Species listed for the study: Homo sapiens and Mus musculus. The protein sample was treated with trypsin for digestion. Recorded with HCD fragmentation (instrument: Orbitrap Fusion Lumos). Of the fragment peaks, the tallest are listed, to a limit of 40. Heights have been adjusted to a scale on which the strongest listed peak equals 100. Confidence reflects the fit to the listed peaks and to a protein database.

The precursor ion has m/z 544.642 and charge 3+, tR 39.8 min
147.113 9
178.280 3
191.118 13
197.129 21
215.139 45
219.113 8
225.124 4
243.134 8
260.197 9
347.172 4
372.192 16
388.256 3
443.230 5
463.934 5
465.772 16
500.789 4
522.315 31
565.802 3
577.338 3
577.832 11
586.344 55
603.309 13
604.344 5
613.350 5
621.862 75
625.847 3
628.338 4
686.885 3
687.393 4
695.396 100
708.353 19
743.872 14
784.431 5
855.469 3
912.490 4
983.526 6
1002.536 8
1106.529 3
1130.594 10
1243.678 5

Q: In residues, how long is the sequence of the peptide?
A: 14 amino acid residues.

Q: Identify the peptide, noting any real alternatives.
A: EIFAQLSREAVQIK, probability 99%

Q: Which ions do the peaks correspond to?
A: y_12^2 (695.396) | y_11^2 (621.862) | y_10^2 (586.344) | a_2 (215.139) | y_9^2 (522.315) | b_3-18 (372.192) | y_8^2 (465.772) | internal-FA-28 (191.118) | y_10-17^2 (577.832) | y_1 (147.113) | y_2 (260.197) | internal-FA (219.113) | b_2 (243.134) | y_12^3 (463.934) | b_4-18 (443.230) | y_11-17^2 (613.350) | b_2-18 (225.124) | internal-FAQ (347.172) | y_12-17^2 13C (687.393) | y_3 (388.256) | y_12-17^2 (686.885) | y_10-18^2 (577.338)